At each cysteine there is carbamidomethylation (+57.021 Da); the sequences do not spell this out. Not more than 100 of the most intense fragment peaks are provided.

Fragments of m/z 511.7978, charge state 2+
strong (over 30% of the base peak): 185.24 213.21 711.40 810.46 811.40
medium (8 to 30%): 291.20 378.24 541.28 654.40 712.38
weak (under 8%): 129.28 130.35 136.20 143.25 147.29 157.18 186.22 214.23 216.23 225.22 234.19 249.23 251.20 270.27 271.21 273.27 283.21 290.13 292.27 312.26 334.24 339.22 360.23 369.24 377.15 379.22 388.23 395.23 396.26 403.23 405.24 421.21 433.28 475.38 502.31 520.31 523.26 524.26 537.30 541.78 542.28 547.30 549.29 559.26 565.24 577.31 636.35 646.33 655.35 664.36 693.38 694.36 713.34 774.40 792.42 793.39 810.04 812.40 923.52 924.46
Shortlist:
1. VIVGLYSGSK (prob. 0.99)
Mods: none
Error: +0.2 ppm
Share of listed intensity explained: 83%
Bond coverage: 9 of 9
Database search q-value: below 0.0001
Protein: Ketol-acid reductoisomerase (NADP(+)) (ilvC, Q10WP7)
Organism: Trichodesmium erythraeum
Fragment assignments: y1-H2O (129.28) | immonium Y (136.20) | y1 (147.29) | a2 (185.24) | b2 (213.21) | y2-H2O (216.23) | y2 (234.19) | y3 (291.20) | y4-H2O (360.23) | y4 (378.24) | y4 13C (379.22) | y5-H2O (523.26) | y5 (541.28) | y6 (654.40) | y6 13C (655.35) | y7-H2O (693.38) | y7 (711.40) | y7 13C (712.38) | y8-H2O (792.42) | y8 (810.46) | y8 13C (811.40) | y9 (923.52) | y9 13C (924.46)

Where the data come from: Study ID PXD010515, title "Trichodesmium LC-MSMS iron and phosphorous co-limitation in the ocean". Sample species: Trichodesmium erythraeum IMS101. Sample conditions: strain: IMS101. Proteins were cut into peptides with trypsin. Instrument used: Orbitrap Fusion. Fragment tolerance: 0.5 m/z.